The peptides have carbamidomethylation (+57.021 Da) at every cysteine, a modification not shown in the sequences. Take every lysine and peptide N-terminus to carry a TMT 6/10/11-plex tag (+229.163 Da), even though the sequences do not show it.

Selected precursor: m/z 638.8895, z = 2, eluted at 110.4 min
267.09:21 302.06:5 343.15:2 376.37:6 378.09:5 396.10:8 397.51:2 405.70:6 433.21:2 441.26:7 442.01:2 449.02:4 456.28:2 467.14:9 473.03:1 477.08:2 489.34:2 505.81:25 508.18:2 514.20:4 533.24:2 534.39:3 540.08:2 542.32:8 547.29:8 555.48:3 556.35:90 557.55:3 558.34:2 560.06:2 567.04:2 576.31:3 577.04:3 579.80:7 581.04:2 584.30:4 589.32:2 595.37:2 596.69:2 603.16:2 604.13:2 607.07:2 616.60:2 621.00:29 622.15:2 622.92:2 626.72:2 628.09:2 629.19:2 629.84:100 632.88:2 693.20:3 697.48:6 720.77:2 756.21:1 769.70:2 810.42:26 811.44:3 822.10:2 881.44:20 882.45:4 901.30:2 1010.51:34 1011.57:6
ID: ILQLLAETF
Conf.: very strong
Modifications: only the fixed ones; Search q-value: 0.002; From protein: tRNA (34-2'-O)-methyltransferase regulator WDR6 (WDR6, Q9NNW5); Position in protein: 899-907; Species: Homo sapiens; Observed mass: 1275.764 Da; Stretches of unproven order: I1-L2, T8-F9
What each peak is:
267.09	y2
378.09	y3-18
396.10	y3
456.28	b2
467.14	y4
556.35	a3
584.30	b3
629.84	prec-18^2
697.48	b4
810.42	b5
811.44	b5+i
881.44	b6
882.45	b6+i
1010.51	b7
1011.57	b7+i

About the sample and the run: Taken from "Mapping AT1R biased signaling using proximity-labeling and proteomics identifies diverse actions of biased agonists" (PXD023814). The sample analysed here came from Homo sapiens. Conditions of this sample: material: cells (streptavidin-enriched proximity-labeled proteins); genotype: doxycycline-inducible AT1R-APEX overexpression; extract: biotin-streptavidin enrichment; method: TMT multiplexed labeling, Orbitrap. Proteins were cut into peptides with trypsin. Dissociation method: CID. Fragments were measured at unit resolution, so match them within 0.5 m/z.